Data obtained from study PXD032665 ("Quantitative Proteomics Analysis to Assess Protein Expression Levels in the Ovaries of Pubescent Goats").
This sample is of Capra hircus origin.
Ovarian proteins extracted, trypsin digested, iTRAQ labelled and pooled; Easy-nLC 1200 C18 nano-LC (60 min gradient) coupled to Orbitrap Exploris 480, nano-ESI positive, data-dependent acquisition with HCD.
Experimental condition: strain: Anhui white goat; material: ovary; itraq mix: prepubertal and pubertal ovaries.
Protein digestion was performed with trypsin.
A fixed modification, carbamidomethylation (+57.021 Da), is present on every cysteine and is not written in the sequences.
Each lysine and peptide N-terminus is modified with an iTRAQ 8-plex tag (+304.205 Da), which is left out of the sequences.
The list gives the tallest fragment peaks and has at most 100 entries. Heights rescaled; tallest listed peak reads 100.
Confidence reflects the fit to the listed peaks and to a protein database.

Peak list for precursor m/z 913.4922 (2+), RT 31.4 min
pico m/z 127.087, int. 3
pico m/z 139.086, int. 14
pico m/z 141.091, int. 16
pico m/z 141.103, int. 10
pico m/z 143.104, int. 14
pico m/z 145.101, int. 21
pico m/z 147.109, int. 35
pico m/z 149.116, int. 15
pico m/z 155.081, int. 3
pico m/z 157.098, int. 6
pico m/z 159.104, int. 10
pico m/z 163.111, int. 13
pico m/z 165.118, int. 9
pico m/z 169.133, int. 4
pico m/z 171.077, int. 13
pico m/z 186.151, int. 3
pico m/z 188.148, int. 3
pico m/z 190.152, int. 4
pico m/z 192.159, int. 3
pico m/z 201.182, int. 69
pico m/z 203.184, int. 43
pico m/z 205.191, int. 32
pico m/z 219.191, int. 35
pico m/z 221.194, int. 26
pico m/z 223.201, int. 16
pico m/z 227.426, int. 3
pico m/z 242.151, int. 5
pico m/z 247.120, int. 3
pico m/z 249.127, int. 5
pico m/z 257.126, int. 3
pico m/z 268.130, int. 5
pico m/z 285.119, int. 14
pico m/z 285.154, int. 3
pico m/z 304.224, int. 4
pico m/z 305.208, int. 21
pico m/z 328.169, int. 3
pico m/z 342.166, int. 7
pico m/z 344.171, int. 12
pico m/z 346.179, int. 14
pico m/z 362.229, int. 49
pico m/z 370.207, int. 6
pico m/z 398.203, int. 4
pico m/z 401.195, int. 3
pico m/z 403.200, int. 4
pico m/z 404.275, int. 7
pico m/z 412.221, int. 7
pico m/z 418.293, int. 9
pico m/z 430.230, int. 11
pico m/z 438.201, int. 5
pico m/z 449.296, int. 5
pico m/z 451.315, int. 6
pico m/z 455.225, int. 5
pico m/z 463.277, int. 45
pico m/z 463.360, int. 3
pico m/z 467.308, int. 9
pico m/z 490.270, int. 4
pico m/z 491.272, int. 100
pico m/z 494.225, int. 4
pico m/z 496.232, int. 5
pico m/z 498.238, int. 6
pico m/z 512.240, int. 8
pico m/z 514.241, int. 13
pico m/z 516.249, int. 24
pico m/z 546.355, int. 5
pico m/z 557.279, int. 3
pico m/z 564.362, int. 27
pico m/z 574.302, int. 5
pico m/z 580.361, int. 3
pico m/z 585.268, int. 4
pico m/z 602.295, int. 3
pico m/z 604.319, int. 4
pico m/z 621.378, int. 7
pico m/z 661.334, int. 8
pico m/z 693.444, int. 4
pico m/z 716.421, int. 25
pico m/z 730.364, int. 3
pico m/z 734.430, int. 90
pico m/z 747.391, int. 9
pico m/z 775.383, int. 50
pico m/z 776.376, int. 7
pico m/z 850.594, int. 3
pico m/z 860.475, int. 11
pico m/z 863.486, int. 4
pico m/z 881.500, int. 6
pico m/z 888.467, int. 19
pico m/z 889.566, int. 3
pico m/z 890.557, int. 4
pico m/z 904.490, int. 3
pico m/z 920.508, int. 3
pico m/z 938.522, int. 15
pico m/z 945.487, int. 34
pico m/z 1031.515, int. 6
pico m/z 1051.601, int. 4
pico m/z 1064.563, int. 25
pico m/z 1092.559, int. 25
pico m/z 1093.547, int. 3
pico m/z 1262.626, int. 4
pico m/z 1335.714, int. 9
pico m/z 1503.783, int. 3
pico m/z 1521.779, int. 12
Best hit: GEP[Oxidation]GNIGFP[Oxidation]GP[Oxidation]K
Est. probability: 90%
Competing matches: none close
Monoisotopic mass: 1824.9831 Da
Cleavages seen: 11 of 11
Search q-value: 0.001
Measured neutral mass: 1824.970 Da
Annotated peaks: 285.119 (int(P[Oxidation]GN)), 285.154 (int(GNI)), 305.208 (cleaved tag), 362.229 (b1), 398.203 (int(P[Oxidation]GNI)), 451.315 (y1), 455.225 (int(P[Oxidation]GNIG)), 463.277 (a2), 491.272 (b2), 546.355 (y2-H2O), 564.362 (y2), 604.319 (b3), 621.378 (y3), 661.334 (b4), 716.421 (y4-H2O), 734.430 (y4), 747.391 (a5), 775.383 (b5), 860.475 (a6), 881.500 (y5), 888.467 (b6), 904.490 (prec-H2O²⁺), 938.522 (y6), 945.487 (b7), 1051.601 (y7), 1064.563 (a8), 1092.559 (b8), 1262.626 (b10), 1335.714 (y10)